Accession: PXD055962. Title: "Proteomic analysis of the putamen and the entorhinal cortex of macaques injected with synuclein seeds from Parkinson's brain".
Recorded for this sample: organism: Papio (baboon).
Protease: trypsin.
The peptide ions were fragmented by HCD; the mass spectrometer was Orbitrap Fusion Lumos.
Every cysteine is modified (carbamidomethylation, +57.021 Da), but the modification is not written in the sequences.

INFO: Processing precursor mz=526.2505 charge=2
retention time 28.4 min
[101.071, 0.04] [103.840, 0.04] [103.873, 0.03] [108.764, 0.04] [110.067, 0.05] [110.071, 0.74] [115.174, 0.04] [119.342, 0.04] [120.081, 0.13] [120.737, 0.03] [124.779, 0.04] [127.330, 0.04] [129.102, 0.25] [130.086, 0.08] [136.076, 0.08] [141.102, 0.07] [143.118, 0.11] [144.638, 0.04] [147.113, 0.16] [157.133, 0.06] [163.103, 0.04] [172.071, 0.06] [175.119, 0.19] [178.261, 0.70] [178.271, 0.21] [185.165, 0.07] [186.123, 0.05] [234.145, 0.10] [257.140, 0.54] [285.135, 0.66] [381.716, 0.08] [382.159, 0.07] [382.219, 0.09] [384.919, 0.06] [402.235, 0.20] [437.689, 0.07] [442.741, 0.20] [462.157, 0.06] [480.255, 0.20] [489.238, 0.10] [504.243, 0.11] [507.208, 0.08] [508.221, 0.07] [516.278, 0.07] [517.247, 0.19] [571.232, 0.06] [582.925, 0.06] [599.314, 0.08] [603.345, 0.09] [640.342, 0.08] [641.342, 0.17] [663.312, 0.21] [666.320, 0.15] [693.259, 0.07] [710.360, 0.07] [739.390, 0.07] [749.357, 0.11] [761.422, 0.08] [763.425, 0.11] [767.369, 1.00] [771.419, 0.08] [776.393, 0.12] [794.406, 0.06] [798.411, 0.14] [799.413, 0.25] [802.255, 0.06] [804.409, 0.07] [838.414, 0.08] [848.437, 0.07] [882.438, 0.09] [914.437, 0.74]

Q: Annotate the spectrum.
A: 175.119 = y1 +R | 480.255 = y4 +SAF | 666.320 = y6 +AD | 767.369 = y7 +T | 914.437 = y8 +F | 285.135 = b2 +HF | 749.357 = y7-H2O | 257.140 = a2 | 517.247 = parent-H2O^2+ | 110.071 = immonium H | 120.081 = immonium F

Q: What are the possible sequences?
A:
1. HFTADSAFR - 0.99